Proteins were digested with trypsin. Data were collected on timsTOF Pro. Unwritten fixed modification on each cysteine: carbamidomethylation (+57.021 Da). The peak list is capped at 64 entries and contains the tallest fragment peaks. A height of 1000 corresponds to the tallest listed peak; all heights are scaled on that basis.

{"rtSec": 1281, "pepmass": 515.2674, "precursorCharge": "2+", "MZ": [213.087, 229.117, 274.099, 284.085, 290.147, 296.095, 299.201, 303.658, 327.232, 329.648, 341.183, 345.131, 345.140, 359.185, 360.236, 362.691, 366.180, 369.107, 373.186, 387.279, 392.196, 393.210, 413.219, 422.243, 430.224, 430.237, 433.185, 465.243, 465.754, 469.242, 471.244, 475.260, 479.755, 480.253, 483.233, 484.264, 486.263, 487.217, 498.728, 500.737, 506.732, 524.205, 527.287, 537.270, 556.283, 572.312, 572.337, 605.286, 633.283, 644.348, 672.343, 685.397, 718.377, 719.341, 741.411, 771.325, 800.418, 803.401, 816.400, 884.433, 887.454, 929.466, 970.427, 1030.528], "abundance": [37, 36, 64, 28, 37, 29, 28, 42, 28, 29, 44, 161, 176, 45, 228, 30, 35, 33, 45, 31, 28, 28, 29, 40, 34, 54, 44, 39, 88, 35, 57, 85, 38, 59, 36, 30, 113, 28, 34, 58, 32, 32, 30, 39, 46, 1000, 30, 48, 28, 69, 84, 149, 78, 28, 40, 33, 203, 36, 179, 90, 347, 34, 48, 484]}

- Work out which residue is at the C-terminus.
  Residue: arginine (R).

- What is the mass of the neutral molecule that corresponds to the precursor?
  Applying (m/z − 1.00728) × 2 yields 1028.520 Da.

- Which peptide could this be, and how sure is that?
  AASDLPDGKR
Confidence in the match: confident, 99%

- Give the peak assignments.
  572.31 = y5+, 887.45 = y8+, 360.24 = y3+, 800.42 = y7+, 345.14 = b4+, 685.40 = y6+, 475.26 = y4+, 537.27 = b6-H2O+, 479.76 = y9++, 213.09 = internal-PD, 229.12 = internal-DL

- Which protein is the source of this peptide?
  Conserved hypothetical cytosolic protein (CCNA_01109, A0A0H3C8N6), residues 258 to 267.

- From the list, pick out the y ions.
  y3, y4, y5, y6, y7, y8 and y9.

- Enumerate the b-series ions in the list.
  b4.

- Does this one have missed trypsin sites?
  Cleavage did not occur after K9; the total is 1.